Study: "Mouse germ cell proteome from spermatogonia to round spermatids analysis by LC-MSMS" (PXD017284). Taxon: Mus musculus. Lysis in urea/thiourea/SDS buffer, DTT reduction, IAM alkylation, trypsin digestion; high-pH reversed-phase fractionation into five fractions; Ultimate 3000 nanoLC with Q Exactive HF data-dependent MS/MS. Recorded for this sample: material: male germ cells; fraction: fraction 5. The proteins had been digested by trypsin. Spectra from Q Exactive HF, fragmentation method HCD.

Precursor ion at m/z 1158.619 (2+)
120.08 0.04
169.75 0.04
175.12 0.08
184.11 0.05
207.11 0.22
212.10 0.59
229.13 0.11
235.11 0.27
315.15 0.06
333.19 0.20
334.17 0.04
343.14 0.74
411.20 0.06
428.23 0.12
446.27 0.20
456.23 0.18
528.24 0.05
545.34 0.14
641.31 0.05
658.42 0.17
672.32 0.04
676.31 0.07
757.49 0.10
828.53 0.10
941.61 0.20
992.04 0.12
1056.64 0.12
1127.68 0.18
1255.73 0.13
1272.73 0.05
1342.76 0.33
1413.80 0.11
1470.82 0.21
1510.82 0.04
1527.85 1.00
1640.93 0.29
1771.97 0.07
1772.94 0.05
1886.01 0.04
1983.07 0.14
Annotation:
m/z 120.08: immonium F
m/z 175.12: y1
m/z 184.11: internal-PN-CO
m/z 207.11: a2
m/z 212.10: internal-PN
m/z 229.13: y2-NH3
m/z 235.11: b2
m/z 333.19: y3
m/z 334.17: b3
m/z 343.14: internal-PNM
m/z 446.27: y4
m/z 456.23: internal-PNMI
m/z 545.34: y5
m/z 658.42: y6
m/z 676.31: b6
m/z 757.49: y7
m/z 828.53: y8
m/z 941.61: y9
m/z 992.04: y20^2
m/z 1056.64: y10
m/z 1127.68: y11
m/z 1255.73: y12
m/z 1342.76: y13
m/z 1413.80: y14
m/z 1470.82: y15
m/z 1510.82: y16-NH3
m/z 1527.85: y16
m/z 1640.93: y17
m/z 1771.97: y18
m/z 1886.01: y19
m/z 1983.07: y20
Likeliest peptide: SFVPNMIGGASQADLAVLVISAR
Estimated probability: 99%
Mods: none; Molecular formula: C102H170N28O31S; Calculated mass: 2315.2308 Da; Stretches of unproven order: S1-F2, S21-A22